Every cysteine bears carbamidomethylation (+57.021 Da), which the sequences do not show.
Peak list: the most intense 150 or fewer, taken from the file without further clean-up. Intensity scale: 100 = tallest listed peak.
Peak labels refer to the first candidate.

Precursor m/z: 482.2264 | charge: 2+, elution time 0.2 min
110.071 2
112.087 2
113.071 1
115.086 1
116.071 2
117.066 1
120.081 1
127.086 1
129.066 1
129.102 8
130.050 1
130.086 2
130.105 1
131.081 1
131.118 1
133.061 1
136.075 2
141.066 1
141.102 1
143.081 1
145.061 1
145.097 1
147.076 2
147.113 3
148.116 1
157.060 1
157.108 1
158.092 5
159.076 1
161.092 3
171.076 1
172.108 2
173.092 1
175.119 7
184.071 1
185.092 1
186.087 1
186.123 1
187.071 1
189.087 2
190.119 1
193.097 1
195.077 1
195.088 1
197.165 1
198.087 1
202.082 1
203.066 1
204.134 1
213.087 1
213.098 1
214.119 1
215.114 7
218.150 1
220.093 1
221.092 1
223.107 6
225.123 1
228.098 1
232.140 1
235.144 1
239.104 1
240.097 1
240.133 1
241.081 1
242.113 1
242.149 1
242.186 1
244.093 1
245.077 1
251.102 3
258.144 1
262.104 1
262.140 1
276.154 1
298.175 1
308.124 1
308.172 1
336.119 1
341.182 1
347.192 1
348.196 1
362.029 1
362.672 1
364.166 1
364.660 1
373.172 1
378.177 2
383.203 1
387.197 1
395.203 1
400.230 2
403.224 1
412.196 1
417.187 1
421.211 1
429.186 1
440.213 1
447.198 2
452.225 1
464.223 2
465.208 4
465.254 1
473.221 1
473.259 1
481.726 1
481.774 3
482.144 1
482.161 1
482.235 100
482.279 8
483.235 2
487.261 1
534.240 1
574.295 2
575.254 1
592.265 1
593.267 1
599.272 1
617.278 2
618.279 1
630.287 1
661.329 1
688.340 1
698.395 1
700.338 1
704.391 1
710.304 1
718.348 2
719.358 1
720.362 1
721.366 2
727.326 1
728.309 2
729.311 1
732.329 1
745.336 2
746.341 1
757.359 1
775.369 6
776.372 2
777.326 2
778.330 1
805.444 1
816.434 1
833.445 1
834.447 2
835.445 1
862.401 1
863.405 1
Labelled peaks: 175.119 [y1]; 400.230 [y4]; 487.261 [y5]; 574.295 [y6]; 661.329 [y7]; 718.348 [y8]; 775.369 [y9]; 862.401 [y10]; 189.087 [b2]; 157.108 [y1-H2O]; 158.092 [y1-NH3]; 383.203 [y4-NH3]; 700.338 [y8-H2O]; 757.359 [y9-H2O]; 171.076 [b2-H2O]; 228.098 [b3-H2O]; 161.092 [a2]; 473.221 [precursor-H2O²⁺]; 184.071 [SGG-H2O internal]; 202.082 [SGG internal]; 242.113 [SPG internal]; 244.093 [SSS-H2O internal]; 262.104 [SSS internal]; 112.087 [imm(R-NH3)]; 776.372 [y9+i]; 863.405 [y10+i]
Putative peptide: TSGGSSSPGAR - 0.99
Elemental formula: C36H62N14O17 | Error: -3.6 ppm | From protein: Aspartyl/asparaginyl beta-hydroxylase (ASPH, Q28056) | Position in protein: 26-36 | Taxon: Bos taurus | Precursor neutral mass: 962.438 Da | Specificity: one end was not made by the enzyme | Order taken from the database: P8-A10

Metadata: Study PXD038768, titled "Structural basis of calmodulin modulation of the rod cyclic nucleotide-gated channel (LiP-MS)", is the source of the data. Sample: Bos taurus. Conditions of this sample: material: rod outer segment membranes. Proteolysis: trypsin. Spectra were recorded on Orbitrap Exploris 480 using HCD fragmentation.